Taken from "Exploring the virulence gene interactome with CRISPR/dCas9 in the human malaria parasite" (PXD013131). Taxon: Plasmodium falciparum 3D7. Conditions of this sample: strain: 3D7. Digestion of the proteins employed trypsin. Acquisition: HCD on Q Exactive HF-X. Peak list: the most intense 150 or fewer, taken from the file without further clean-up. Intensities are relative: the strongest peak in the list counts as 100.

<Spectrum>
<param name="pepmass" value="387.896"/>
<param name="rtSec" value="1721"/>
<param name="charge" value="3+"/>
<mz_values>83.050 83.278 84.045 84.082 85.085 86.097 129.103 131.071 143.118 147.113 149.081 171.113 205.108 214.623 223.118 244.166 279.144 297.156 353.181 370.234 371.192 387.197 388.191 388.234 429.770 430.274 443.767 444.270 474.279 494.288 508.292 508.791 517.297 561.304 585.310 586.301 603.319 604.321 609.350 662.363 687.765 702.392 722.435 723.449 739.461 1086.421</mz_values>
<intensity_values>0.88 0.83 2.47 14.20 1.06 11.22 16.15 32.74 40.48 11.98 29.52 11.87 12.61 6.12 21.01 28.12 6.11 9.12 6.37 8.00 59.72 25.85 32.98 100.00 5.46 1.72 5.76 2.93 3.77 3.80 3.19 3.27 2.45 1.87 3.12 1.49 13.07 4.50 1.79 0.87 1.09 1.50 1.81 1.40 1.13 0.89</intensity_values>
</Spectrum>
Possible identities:
- KRVNQIFEK (good, 90%)
Modifications: none; Chemical formula: C52H88N16O14; Explained intensity: 16%; Neutral mass: 1160.666 Da; Order not shown by the fragments: R2-I6
Fragment ions:
84.05	imm(E-H2O)
84.08	imm(K-NH3)
85.09	imm(K-NH3) M+1
86.10	imm(L/I)
129.10	y1-H2O
147.11	y1
370.23	b6++
443.77	b7++
444.27	b7++ M+1
508.29	b8++
508.79	b8++ M+1
517.30	y8++
609.35	b5-NH3
722.44	b6-NH3
739.46	b6